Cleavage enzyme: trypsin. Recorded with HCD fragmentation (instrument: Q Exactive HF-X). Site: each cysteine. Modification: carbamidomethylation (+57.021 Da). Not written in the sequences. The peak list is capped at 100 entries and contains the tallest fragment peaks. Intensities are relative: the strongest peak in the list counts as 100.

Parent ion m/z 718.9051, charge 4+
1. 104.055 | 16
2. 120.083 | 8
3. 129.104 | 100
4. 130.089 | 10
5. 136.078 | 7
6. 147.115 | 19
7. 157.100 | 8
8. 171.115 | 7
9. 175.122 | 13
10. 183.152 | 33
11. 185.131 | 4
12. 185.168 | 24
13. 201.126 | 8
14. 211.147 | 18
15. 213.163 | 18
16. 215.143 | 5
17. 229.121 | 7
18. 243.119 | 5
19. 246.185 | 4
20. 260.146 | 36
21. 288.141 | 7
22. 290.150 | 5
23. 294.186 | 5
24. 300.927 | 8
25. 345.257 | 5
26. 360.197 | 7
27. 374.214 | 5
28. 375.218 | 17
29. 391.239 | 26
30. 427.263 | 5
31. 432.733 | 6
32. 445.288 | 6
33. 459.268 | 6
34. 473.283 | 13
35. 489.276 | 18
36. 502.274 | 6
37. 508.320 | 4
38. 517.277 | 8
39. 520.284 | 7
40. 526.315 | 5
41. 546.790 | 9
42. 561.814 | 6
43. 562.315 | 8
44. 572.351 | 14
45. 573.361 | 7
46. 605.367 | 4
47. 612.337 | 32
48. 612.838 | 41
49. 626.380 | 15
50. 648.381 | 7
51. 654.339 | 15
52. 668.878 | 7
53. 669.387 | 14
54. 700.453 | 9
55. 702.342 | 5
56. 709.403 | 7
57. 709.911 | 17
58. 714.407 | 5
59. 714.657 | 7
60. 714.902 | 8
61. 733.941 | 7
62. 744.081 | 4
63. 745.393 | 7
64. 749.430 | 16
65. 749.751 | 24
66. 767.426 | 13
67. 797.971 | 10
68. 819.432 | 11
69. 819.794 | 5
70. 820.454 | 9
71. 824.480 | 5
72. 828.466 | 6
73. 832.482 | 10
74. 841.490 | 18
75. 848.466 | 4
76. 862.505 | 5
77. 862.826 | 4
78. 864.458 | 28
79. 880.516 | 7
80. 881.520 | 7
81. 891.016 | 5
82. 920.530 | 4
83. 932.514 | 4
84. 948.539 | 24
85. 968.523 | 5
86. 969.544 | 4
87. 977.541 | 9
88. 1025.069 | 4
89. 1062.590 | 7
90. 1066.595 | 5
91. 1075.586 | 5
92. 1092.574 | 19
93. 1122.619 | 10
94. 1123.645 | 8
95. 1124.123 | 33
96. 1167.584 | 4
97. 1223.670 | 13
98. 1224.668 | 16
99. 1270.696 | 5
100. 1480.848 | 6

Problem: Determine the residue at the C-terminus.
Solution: That is lysine (K).

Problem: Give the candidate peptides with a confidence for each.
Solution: GVMKPIPTLYRPLQSVDIDTKEPFK (very high)

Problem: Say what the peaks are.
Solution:
imm M	104.055
imm F	120.083
a2	129.104
y1-NH3	130.089
imm Y	136.078
y1	147.115
b2	157.100
internal PI-CO	183.152
internal DI-CO	201.126
internal PI	211.147
internal TL	215.143
internal DI	229.121
a3	260.146
b3	288.141
y2	294.186
y3-NH3	374.214
y6++	375.218
y3	391.239
y7++	432.733
y8++	489.276
y4-H2O	502.274
y4	520.284
y9++	546.790
b6	626.380
y5	648.381
b12-NH3++	668.878
precursor-H2O++++	714.407
precursor-NH3++++	714.657
precursor-NH3++++ 13C	714.902
b13++	733.941
y6	749.430
y19+++	749.751
b14++	797.971
y21+++	819.794
b8	824.480
b15-H2O++	832.482
b15++	841.490
y7	864.458
b16++	891.016
b17++	948.539
y16++	968.523
y8	977.541
y17++	1025.069
b19++	1062.590
y18-H2O++	1066.595
y18++	1075.586
y9	1092.574
y19++	1124.123

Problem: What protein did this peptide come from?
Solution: Chorismate synthase (aroC, A0A1D2LVS9, Brochothrix thermosphacta), residues 309 to 333; it is shared, with other genes numbering 1.

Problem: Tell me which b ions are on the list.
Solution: b2, b3, b6, b8, b13, b14, b15, b16, b17 and b19.

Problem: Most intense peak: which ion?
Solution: Peak m/z 129.104 -> a2: the first 2 residues (GV), charge 1+, minus CO.